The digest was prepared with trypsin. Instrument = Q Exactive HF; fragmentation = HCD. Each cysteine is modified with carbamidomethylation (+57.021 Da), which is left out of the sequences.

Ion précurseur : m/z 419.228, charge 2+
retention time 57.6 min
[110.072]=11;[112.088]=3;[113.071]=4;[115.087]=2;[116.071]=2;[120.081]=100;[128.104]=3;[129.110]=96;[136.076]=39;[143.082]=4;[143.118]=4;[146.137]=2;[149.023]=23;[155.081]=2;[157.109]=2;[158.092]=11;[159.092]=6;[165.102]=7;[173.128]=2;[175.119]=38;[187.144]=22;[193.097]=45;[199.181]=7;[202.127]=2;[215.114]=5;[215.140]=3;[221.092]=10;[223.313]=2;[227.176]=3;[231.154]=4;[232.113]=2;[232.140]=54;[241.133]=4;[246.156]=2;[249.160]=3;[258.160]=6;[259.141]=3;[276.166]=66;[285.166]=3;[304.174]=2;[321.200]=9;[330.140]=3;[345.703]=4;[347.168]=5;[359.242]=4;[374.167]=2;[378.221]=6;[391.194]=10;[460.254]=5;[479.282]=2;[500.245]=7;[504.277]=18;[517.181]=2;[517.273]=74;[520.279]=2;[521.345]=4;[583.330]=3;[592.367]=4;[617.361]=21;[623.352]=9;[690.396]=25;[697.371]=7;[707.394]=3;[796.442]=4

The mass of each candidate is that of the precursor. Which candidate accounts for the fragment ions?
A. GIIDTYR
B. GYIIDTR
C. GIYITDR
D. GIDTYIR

GYIIDTR, candidate B. For the b and y ions, the match counts are 1 for A, 6 for B, 3 for C and 1 for D.

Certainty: 0.99
Peak annotations: 112.088 = R-NH3 immonium, 136.076 = Y immonium, 157.109 = y1-H2O+, 158.092 = y1-NH3+, 175.119 = y1+, 193.097 = a2+, 221.092 = b2+, 259.141 = y2-NH3+, 276.166 = y2+, 374.167 = y3-NH3+, 391.194 = y3+, 504.277 = y4+, 617.361 = y5+